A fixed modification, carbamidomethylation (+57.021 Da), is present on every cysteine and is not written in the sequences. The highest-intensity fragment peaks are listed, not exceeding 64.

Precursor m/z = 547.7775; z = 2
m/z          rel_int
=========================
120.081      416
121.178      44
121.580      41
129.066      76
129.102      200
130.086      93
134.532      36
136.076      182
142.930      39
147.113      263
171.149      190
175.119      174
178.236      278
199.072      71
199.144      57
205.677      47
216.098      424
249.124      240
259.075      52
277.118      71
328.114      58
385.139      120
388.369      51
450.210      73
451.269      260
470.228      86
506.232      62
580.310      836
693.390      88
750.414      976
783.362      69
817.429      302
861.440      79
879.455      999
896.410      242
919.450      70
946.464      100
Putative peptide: TNEGIEYLR (almost certain, 99%)
Formula: C47H75N13O17
Precursor mass error: +0.1 ppm
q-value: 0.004
Termini: one end was not made by the enzyme
Peak annotations: 136.076 immonium Y, 175.119 y1, 199.072 b2-NH3, 216.098 b2, 328.114 b3-NH3, 385.139 b4-NH3, 451.269 y3, 580.310 y4, 693.390 y5, 750.414 y6, 861.440 y7-H2O, 879.455 y7

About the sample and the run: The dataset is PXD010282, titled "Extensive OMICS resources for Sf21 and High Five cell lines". The study's record names Spodoptera frugiperda and Trichoplusia ni. Conditions of this sample: strain: High Five; material: cells; extract: tryptic peptides, high pH reversed-phase prefractionated; method: MaxQuant Andromeda peak list, HCD FTMS. The proteins were cleaved with trypsin. Fragment m/z values are singly charged equivalents where a charge could be assigned, and as recorded otherwise.